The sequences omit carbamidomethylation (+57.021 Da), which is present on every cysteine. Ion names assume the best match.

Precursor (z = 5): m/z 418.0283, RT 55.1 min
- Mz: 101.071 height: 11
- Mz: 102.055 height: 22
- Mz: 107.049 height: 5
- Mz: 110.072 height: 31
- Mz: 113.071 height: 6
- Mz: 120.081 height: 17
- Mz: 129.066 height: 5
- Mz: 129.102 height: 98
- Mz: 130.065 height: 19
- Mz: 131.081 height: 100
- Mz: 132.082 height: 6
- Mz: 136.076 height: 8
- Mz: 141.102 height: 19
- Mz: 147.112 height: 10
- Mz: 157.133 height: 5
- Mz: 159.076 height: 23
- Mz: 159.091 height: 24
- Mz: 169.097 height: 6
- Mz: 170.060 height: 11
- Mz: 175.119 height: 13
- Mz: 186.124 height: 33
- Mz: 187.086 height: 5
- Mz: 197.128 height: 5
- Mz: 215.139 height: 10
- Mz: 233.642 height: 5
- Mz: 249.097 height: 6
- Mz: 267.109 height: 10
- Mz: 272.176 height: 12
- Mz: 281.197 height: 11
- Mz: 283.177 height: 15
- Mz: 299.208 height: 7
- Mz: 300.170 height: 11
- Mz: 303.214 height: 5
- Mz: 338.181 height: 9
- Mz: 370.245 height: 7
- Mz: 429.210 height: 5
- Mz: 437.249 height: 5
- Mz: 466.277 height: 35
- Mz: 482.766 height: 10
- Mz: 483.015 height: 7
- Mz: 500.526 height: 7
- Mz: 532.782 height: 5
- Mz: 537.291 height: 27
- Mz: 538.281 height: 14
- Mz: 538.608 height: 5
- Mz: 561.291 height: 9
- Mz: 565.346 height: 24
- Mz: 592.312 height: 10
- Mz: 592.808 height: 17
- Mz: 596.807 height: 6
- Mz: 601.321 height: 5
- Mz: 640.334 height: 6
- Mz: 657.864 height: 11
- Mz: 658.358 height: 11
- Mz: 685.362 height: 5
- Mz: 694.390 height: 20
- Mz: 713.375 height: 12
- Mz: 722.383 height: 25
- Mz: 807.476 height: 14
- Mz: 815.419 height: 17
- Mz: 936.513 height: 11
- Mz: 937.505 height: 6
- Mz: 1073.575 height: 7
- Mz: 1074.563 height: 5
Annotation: immonium Q = 101.071 | immonium E = 102.055 | immonium H = 110.072 | internal AG = 129.066 | y1-H2O = 129.102 | a2 = 131.081 | immonium Y = 136.076 | y1 = 147.112 | b2 = 159.076 | immonium W = 159.091 | internal GK = 186.124 | y3++ = 233.642 | internal HE-H2O = 249.097 | internal HE = 267.109 | internal LW-CO = 272.176 | y4++ = 283.177 | internal GKL = 299.208 | internal LW = 300.170 | y2 = 303.214 | internal AGKL = 370.245 | internal LWE = 429.210 | y3 = 466.277 | y8++ = 537.291 | y4 = 565.346 | y9-H2O++ = 592.312 | y9-NH3++ = 592.808 | y9++ = 601.321 | b11++ = 640.334 | y10++ = 657.864 | y5 = 694.390 | y11-H2O++ = 713.375 | y11++ = 722.383 | y6 = 807.476 | y12++ = 815.419 | y7 = 936.513 | y8 = 1073.575
First choice: SAGKLWELQHEIEVYRK
Match confidence: near certain, 99%
Lower-ranked matches: none
Share of listed intensity explained: 74%
Bond coverage: 13 of 16
Precursor neutral mass: 2085.105 Da

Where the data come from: Taxonomy: Homo sapiens. Sample details: material: ejaculated spermatozoa. The protease used was trypsin. Peptides were fragmented with HCD.